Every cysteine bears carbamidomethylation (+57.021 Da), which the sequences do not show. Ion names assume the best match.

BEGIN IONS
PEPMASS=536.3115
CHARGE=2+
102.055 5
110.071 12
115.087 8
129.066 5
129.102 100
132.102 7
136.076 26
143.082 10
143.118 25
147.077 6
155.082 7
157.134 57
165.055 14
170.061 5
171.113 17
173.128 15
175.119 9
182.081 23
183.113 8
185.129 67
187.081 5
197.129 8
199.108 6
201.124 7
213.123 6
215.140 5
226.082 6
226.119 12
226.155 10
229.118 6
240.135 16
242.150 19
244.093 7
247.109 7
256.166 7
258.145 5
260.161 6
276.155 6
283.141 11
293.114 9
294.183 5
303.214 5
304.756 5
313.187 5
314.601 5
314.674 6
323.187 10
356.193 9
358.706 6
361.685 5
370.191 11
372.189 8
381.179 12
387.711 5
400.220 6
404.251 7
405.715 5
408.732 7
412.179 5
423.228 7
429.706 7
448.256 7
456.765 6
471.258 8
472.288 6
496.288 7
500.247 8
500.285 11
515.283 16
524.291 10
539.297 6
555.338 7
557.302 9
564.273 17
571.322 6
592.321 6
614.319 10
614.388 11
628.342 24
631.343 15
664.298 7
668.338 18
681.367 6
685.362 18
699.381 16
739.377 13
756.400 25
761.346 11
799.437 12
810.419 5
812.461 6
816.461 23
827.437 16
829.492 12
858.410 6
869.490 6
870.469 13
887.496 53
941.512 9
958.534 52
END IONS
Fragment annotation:
- 132.10: y(1)
- 157.13: a(2)
- 185.13: b(2)
- 242.15: y(2)-H2O
- 244.09: int(DGA)
- 256.17: b(3)
- 260.16: y(2)
- 313.19: b(4)
- 372.19: int(KDGA)
- 400.22: y(8)-NH3 2+
- 408.73: y(8) 2+
- 471.26: y(10)-NH3 2+
- 614.32: y(6)-NH3
- 631.34: y(6)
- 799.44: y(8)-NH3
- 812.46: b(9)
- 816.46: y(8)
- 869.49: y(9)-H2O
- 870.47: y(9)-NH3
- 887.50: y(9)
- 941.51: y(10)-NH3
- 958.53: y(10)
Candidate peptides:
#1 IAAGKKDGAQL - 99%
Mods: none; Chemical formula: C46H82N14O15; Mass error: +0.0 ppm; Backbone bonds with an ion: 7 of 10; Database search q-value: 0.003; Organism: Caenorhabditis elegans; Observed mass: 1070.608 Da; Residues whose order the peaks leave open: K6-A9

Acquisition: The sample was obtained from Caenorhabditis elegans. Experimental condition: strain: syp-4::ha(ie29); gfp::cosa-1(meIs8); genotype: HA-tagged SYP-4, GFP-tagged COSA-1; material: meiotic nuclei from germline; time: young adult (48 hours after L1); medium: peptone-enriched nematode growth medium with E. coli OP50; treatment: bait: anti-HA antibody (SYP-4::HA); extract: anti-HA immunoprecipitation, in-gel digestion. For digestion, chymotrypsin was used.